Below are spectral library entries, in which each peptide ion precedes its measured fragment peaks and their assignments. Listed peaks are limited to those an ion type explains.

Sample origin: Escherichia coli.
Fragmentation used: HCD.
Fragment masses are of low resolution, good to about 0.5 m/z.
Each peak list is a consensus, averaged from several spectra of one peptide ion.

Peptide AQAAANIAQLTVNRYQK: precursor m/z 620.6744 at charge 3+
831.2	100 = y15^2
200.1	72 = b2
183.1	42 = b2-NH3
908.5	38 = y7
795.8	36 = y14^2
1220.7	34 = y10
1221.7	32 = y10 iso1
760.1	28 = y13^2
271.1	27 = b3
1021.6	24 = y8
1149.7	23 = y9
611.0	23 = y10^2
1150.6	20 = y9 iso1
724.5	19 = y12^2
909.5	19 = y7 iso1
807.5	13 = y6
1022.5	13 = y8 iso1
708.5	11 = y5
257.1	10 = y2-H2O
136.1	10 = Y immonium
667.6	10 = y11^2
129.1	9 = y1-H2O
325.2	9 = b4-NH3
413.1	8 = b5
342.2	8 = b4
1132.6	7 = y9-NH3
575.5	6 = y9^2
438.3	6 = y3
1133.6	6 = y9-NH3 iso1
640.3	6 = b7
623.3	5 = b7-NH3
511.5	5 = y8^2
172.1	5 = a2
How sure: near certain

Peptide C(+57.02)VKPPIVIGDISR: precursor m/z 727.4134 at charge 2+
1066.7	100 = y10
534.0	51 = y10^2
1067.7	44 = y10 iso1
232.1	35 = a2
969.7	21 = y9
260.1	15 = b2
598.1	12 = y11^2
1194.8	10 = y11
970.7	8 = y9 iso1
375.3	7 = y3
759.5	6 = y7
547.3	4 = y5
660.5	4 = y6
1195.8	4 = y11 iso1
1049.7	3 = y10-NH3
872.6	3 = y8
540.3	2 = b10^2
388.2	2 = b3
370.3	2 = b3-H2O
376.3	2 = y3 iso1
1048.7	2 = y10-H2O
1050.6	2 = y10-NH3 iso1
548.4	1 = y5 iso1
760.5	1 = y7 iso1
242.2	1 = b2-H2O
How sure: near certain

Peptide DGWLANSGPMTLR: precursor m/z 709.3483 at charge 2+
159.0	100 = W immonium
946.5	100 = y9
359.1	68 = b3
875.5	67 = y8
1059.5	52 = y10
1060.5	37 = y10 iso1
761.4	37 = y7
472.3	26 = b4
360.1	20 = b3 iso1
762.4	20 = y7 iso1
700.6	20 = prec-H2O^2
674.4	19 = y6
175.1	17 = y1
617.4	14 = y5
543.4	13 = b5
288.2	12 = y2
157.1	8 = y1-H2O
928.5	7 = y9-H2O
How sure: near certain